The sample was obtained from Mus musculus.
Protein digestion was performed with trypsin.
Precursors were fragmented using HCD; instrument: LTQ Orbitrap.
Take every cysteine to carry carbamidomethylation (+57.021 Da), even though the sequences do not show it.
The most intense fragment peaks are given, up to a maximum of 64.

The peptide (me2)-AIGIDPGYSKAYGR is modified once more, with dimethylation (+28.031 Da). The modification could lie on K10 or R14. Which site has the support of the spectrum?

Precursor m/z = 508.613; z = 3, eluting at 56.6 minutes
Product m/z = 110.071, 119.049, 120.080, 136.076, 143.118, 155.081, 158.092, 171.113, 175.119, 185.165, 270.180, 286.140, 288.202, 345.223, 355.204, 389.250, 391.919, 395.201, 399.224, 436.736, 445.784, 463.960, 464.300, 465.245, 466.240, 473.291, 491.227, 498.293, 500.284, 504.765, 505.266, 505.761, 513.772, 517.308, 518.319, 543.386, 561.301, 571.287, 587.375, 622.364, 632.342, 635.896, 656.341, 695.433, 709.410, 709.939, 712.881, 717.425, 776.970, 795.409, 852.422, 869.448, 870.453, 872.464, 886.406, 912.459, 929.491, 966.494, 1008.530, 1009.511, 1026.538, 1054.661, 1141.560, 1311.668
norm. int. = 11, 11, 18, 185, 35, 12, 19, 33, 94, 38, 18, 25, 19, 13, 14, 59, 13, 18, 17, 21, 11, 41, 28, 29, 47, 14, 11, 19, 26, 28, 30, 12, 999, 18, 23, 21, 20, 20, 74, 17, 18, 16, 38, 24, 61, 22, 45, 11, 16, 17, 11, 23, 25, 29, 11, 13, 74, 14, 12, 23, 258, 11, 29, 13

The position is K10, as in (me2)-AIGIDPGYSK(me2)AYGR. Supporting ion data: y1 at 175.119, y3 at 395.201 and y4 at 466.240. Fit: K10, not R14.

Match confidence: probable
Ion assignments: 175.119 is y1 | 395.201 is y3 | 466.240 is y4 | 622.364 is y5 | 709.410 is y6 | 355.204 is y6^2 | 872.464 is y7 | 436.736 is y7^2 | 929.491 is y8 | 465.245 is y8^2 | 1026.538 is y9 | 513.772 is y9^2 | 1141.560 is y10 | 571.287 is y10^2 | 1311.668 is y12 | 656.341 is y12^2 | 712.881 is y13^2 | 270.180 is b3 | 498.293 is b5 | 158.092 is y1-NH3 | 912.459 is y8-NH3 | 1008.530 is y9-H2O | 1009.511 is y9-NH3 | 504.765 is y9-H2O^2 | 505.266 is y9-NH3^2 | 185.165 is a2 | 143.118 is internal-IG-CO | 155.081 is internal-PG | 171.113 is internal-IG | 286.140 is internal-GID | 399.224 is internal-IGID | 561.301 is internal-PGYSK(me2) | 632.342 is internal-PGYSK(me2)A | 136.076 is imm(Y)